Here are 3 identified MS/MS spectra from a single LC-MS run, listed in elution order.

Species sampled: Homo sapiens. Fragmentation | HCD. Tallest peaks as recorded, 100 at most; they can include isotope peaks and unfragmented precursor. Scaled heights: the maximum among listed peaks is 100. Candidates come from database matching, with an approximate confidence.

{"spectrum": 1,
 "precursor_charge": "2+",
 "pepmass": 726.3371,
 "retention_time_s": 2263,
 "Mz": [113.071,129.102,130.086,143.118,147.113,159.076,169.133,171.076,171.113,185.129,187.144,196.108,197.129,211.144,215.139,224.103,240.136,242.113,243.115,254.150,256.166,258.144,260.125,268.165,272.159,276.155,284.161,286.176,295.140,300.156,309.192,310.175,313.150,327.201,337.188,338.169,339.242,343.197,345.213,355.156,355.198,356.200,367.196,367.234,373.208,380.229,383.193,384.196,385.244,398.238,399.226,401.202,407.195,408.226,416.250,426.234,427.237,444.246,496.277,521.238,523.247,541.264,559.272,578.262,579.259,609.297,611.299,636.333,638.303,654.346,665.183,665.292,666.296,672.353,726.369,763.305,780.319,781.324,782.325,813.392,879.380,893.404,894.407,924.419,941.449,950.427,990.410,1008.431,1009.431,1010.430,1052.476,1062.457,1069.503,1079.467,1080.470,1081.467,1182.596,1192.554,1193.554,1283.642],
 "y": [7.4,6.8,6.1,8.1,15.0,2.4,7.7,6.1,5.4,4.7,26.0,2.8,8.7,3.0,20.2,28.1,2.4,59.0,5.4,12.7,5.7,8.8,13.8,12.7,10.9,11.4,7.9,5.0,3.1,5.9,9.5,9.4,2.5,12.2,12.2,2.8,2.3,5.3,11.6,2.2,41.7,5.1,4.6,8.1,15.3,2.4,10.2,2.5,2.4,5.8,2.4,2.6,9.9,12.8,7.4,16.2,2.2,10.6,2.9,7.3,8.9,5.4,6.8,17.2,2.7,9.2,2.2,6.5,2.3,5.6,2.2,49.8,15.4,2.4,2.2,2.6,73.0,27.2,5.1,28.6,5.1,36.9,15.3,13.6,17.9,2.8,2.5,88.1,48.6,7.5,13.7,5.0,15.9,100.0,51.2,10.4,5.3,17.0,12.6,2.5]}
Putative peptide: ASTLADLDSGNMEK
Reliability: 0.99
Molecular formula: C58H98N16O25S
Precursor neutral mass: 1450.660 Da
Matched peaks: [(147.11, "y1 +K"), (276.16, "y2 +E"), (407.20, "y3 +M"), (521.24, "y4 +N"), (578.26, "y5 +G"), (665.29, "y6 +S"), (780.32, "y7 +D"), (893.40, "y8 +L"), (1008.43, "y9 +D"), (1079.47, "y10 +A"), (1192.55, "y11 +L"), (159.08, "b2 +AS"), (260.13, "b3 +T"), (373.21, "b4 +L"), (444.25, "b5 +A"), (559.27, "b6 +D"), (672.35, "b7 +L"), (129.10, "y1-H2O"), (130.09, "y1-NH3"), (258.14, "y2-H2O"), (638.30, "y12-H2O^2+"), (242.11, "b3-H2O"), (355.20, "b4-H2O"), (426.23, "b5-H2O"), (541.26, "b6-H2O"), (654.35, "b7-H2O"), (345.21, "a4"), (416.25, "a5"), (185.13, "int LA"), (187.14, "int TL-CO"), (197.13, "int TL-H2O"), (215.14, "int TL"), (268.17, "int TLA-H2O"), (286.18, "int TLA"), (300.16, "int LAD"), (401.20, "int TLAD"), (243.12, "b3-H2O isotope"), (356.20, "b4-H2O isotope"), (427.24, "b5-H2O isotope"), (579.26, "y5 isotope"), (666.30, "y6 isotope"), (781.32, "y7 isotope"), (782.33, "y7 2nd isotope"), (894.41, "y8 isotope"), (1009.43, "y9 isotope"), (1010.43, "y9 2nd isotope"), (1080.47, "y10 isotope"), (1081.47, "y10 2nd isotope"), (1193.55, "y11 isotope")]

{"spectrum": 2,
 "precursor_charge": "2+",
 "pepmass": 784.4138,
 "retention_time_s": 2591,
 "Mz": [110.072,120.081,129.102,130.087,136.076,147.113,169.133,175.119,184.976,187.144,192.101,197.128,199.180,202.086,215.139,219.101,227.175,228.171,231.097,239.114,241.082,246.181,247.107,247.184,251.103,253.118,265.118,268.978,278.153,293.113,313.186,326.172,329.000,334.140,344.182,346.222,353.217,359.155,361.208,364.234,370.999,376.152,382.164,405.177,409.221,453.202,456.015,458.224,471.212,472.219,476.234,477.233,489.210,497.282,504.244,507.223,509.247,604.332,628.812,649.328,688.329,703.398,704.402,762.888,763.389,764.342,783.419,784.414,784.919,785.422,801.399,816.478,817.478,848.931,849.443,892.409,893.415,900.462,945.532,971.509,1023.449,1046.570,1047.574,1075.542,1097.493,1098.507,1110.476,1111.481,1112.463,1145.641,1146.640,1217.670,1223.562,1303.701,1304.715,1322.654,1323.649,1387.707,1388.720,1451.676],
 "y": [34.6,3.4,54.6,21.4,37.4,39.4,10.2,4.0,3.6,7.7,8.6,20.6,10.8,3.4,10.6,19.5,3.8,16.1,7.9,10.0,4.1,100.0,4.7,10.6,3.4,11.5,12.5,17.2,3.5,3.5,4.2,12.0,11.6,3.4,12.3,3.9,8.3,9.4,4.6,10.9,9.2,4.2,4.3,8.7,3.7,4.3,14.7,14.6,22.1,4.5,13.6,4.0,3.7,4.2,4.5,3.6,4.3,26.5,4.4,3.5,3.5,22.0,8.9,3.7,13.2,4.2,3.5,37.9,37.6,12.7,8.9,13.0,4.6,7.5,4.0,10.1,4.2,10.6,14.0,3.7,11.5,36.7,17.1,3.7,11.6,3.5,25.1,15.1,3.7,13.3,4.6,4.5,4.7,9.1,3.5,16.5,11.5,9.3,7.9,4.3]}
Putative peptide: YTSAVTELVKDDVK
Reliability: 0.99
Molecular formula: C69H114N16O25
Precursor neutral mass: 1566.813 Da
Matched peaks: [(147.11, "y1 +K"), (246.18, "y2 +V"), (361.21, "y3 +D"), (476.23, "y4 +D"), (604.33, "y5 +K"), (703.40, "y6 +V"), (816.48, "y7 +L"), (945.53, "y8 +E"), (1046.57, "y9 +T"), (1145.64, "y10 +V"), (1303.70, "y12 +SA"), (265.12, "b2 +YT"), (1322.65, "b12"), (129.10, "y1-H2O"), (130.09, "y1-NH3"), (228.17, "y2-H2O"), (344.18, "y3-NH3"), (458.22, "y4-H2O"), (247.11, "b2-H2O"), (334.14, "b3-H2O"), (405.18, "b4-H2O"), (504.24, "b5-H2O"), (784.41, "precursor^2+"), (231.10, "int TE"), (359.16, "int KDD"), (136.08, "imm Y"), (247.18, "y2 isotope"), (477.23, "y4 isotope"), (704.40, "y6 isotope"), (784.92, "precursor^2+ isotope"), (785.42, "precursor^2+ 2nd isotope"), (817.48, "y7 isotope"), (1047.57, "y9 isotope"), (1146.64, "y10 isotope"), (1304.72, "y12 isotope"), (1323.65, "b12 isotope")]

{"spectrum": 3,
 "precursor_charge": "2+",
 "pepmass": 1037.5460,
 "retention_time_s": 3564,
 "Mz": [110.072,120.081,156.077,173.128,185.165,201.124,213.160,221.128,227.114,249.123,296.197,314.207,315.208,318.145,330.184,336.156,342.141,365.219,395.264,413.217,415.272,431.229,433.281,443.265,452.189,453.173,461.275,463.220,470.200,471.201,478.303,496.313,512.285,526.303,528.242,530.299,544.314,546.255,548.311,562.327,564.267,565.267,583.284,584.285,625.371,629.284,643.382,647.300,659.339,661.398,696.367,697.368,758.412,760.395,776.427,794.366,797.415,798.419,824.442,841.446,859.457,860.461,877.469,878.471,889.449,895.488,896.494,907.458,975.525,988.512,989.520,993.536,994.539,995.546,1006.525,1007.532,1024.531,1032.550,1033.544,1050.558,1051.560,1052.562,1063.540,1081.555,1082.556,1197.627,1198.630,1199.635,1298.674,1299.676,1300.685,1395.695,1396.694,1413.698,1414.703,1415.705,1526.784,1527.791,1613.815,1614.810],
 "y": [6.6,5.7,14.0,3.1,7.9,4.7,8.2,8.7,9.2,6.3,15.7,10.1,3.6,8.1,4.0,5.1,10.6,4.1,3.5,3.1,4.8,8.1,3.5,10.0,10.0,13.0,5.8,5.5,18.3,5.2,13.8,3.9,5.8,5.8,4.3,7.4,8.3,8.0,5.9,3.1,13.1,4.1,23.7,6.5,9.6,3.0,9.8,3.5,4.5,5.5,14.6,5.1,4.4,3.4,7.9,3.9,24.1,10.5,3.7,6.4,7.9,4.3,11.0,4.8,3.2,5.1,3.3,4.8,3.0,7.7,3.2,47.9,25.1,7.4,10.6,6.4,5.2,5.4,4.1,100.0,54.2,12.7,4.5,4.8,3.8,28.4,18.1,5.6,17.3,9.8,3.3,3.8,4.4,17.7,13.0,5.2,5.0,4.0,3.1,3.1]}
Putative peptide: LVTFSLDTFGPVTLIQDAH
Reliability: 0.99
Molecular formula: C96H148N22O29
Precursor neutral mass: 2073.077 Da
Matched peaks: [(156.08, "y1 +H"), (227.11, "y2 +A"), (342.14, "y3 +D"), (470.20, "y4 +Q"), (583.28, "y5 +I"), (696.37, "y6 +L"), (797.42, "y7 +T"), (993.54, "y9 +PV"), (1050.56, "y10 +G"), (1197.63, "y11 +F"), (1298.67, "y12 +T"), (1413.70, "y13 +D"), (1526.78, "y14 +L"), (1613.82, "y15 +S"), (213.16, "b2 +LV"), (314.21, "b3 +T"), (461.28, "b4 +F"), (548.31, "b5 +S"), (661.40, "b6 +L"), (877.47, "b8 +DT"), (1024.53, "b9 +F"), (1081.56, "b10 +G"), (452.19, "y4-H2O"), (453.17, "y4-NH3"), (975.53, "y9-H2O"), (1032.55, "y10-H2O"), (1395.70, "y13-H2O"), (296.20, "b3-H2O"), (443.27, "b4-H2O"), (530.30, "b5-H2O"), (643.38, "b6-H2O"), (758.41, "b7-H2O"), (859.46, "b8-H2O"), (1006.53, "b9-H2O"), (1063.54, "b10-H2O"), (185.17, "a2"), (433.28, "a4"), (173.13, "int VT-CO"), (201.12, "int VT"), (221.13, "int TF-CO"), (249.12, "int TF"), (318.15, "int TFS-H2O"), (336.16, "int TFS"), (463.22, "int FSLD"), (110.07, "imm H"), (120.08, "imm F"), (315.21, "b3 isotope"), (471.20, "y4 isotope"), (584.29, "y5 isotope"), (697.37, "y6 isotope"), (798.42, "y7 isotope"), (860.46, "b8-H2O isotope"), (878.47, "b8 isotope"), (994.54, "y9 isotope"), (995.55, "y9 2nd isotope"), (1007.53, "b9-H2O isotope"), (1051.56, "y10 isotope"), (1052.56, "y10 2nd isotope"), (1082.56, "b10 isotope"), (1198.63, "y11 isotope"), (1199.64, "y11 2nd isotope"), (1299.68, "y12 isotope"), (1300.69, "y12 2nd isotope"), (1396.69, "y13-H2O isotope"), (1414.70, "y13 isotope"), (1415.71, "y13 2nd isotope"), (1527.79, "y14 isotope"), (1614.81, "y15 isotope")]